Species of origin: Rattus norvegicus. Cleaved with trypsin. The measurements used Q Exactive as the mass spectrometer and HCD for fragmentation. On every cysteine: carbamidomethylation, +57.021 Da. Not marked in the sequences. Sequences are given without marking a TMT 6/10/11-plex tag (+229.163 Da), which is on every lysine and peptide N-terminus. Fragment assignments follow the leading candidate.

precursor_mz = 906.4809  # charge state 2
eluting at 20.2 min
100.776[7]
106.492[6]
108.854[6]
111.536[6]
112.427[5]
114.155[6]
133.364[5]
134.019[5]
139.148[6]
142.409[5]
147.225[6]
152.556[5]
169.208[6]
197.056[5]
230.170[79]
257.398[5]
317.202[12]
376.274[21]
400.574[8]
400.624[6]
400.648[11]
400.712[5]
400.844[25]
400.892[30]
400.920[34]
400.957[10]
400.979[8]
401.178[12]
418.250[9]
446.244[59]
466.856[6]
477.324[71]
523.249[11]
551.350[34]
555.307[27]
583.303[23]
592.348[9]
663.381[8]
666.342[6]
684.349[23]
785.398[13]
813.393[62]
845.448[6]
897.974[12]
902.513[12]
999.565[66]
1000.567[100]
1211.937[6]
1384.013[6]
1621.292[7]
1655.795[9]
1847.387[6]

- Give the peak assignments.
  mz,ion
376.274,y1 +K
477.324,y2 +T
592.348,y3 +D
663.381,y4 +A
902.513,y7 +PAA
999.565,y8 +P
317.202,b1 +S
446.244,b2 +E
583.303,b3 +H
684.349,b4 +T
813.393,b5 +E
666.342,b4-H2O
418.250,a2
555.307,a3
785.398,a5
897.974,prec-NH3++
523.249,internal PPAAAD
230.170,tag ion

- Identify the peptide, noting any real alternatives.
  SEHTEPPAAADTK, 99%

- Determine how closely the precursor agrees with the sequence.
  Theoretical m/z = 906.4806, thus error = +0.3 ppm.